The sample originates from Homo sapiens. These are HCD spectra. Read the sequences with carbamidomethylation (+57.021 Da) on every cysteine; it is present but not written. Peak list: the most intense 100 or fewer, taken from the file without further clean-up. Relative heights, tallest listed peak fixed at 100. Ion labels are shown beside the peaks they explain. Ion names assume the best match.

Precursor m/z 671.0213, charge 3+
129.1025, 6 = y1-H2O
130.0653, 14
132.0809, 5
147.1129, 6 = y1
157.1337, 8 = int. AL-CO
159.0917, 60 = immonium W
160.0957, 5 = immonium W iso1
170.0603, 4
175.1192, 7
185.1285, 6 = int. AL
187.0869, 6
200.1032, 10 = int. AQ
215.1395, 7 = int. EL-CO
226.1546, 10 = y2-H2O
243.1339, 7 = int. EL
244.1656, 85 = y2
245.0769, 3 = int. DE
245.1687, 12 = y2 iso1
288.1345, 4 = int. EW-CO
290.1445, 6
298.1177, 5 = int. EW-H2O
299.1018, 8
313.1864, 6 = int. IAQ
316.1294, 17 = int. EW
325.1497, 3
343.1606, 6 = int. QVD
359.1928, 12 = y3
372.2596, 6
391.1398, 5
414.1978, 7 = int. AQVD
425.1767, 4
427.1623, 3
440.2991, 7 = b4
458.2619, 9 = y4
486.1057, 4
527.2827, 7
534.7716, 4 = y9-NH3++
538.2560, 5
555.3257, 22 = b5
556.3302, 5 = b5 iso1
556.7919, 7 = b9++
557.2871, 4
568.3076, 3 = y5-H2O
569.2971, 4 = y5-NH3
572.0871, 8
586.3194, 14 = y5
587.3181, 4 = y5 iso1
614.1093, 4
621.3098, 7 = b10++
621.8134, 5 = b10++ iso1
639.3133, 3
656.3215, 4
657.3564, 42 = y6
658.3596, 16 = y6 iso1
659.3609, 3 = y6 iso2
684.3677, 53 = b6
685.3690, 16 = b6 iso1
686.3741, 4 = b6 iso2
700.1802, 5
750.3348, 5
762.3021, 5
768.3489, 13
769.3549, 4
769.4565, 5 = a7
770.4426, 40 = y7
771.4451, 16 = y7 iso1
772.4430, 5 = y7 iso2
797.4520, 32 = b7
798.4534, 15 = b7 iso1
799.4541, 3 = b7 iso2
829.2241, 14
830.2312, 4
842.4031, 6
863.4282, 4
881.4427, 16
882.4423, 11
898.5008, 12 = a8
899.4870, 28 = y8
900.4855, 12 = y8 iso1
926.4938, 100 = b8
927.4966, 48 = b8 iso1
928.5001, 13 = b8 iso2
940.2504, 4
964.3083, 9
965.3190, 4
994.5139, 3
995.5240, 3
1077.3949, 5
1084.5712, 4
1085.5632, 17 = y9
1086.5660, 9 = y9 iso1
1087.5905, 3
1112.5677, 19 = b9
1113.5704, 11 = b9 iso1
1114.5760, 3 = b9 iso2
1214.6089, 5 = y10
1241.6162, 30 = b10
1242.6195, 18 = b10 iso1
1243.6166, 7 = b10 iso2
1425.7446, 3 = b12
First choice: RALVDELEWEIAQVDPK (99%)
Modifications: none; Monoisotopic mass: 2010.0422 Da; Error: -0.1 ppm; Cleavages seen: 13 of 16; Protein match: Protein canopy homolog 2 (CNPY2, Q9Y2B0); Protein's organism: Homo sapiens; Neutral mass: 2010.042 Da; Residues the ladder does not order: R1-V4